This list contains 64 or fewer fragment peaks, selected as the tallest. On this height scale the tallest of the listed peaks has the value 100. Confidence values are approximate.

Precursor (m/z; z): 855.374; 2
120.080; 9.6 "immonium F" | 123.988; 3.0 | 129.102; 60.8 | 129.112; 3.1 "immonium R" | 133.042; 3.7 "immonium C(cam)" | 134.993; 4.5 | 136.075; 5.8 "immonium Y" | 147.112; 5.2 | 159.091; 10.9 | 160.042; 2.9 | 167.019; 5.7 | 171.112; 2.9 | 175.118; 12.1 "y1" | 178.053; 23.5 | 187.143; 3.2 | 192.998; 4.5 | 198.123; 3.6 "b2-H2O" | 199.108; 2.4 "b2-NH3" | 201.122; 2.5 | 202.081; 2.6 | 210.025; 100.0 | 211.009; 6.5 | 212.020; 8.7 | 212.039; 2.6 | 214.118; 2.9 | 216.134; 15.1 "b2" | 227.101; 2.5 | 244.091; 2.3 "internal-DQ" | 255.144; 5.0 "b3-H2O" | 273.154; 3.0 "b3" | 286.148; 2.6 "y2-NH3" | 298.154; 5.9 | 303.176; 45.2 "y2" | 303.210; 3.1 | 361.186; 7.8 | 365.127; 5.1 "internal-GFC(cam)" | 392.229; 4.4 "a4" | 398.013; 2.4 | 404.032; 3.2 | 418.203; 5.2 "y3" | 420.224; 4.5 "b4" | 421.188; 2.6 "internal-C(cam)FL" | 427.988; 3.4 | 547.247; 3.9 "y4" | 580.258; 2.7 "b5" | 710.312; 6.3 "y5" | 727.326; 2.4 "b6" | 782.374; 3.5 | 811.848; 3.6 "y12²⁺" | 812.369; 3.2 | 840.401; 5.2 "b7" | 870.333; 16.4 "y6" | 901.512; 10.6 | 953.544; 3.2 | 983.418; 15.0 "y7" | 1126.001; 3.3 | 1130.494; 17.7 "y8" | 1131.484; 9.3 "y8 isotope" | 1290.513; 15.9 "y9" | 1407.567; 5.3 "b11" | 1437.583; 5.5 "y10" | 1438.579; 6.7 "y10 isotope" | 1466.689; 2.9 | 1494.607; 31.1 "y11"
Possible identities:
- SKGFC(cam)FLC(cam)YEDQR - very high
Elemental formula: C74H108N20O23S2
Theoretical neutral mass: 1708.7338 Da
Backbone bonds with an ion: 12 of 12
From protein: RNA-binding motif protein, X-linked 2 (Rbmx2, Q8R0F5)
Location: 76-88
Protein's organism: Mus musculus
Neutral mass: 1708.733 Da
Residues the ladder does not order: none

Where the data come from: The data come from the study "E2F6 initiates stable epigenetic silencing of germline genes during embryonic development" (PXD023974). The biological source of the sample is Mus musculus. Sample details: strain: E14TG2a embryonic stem cells; material: nuclear extract; genotype: control (no tagged E2F6); treatment: anti-HA immunoprecipitation. Data were collected on Q Exactive Plus.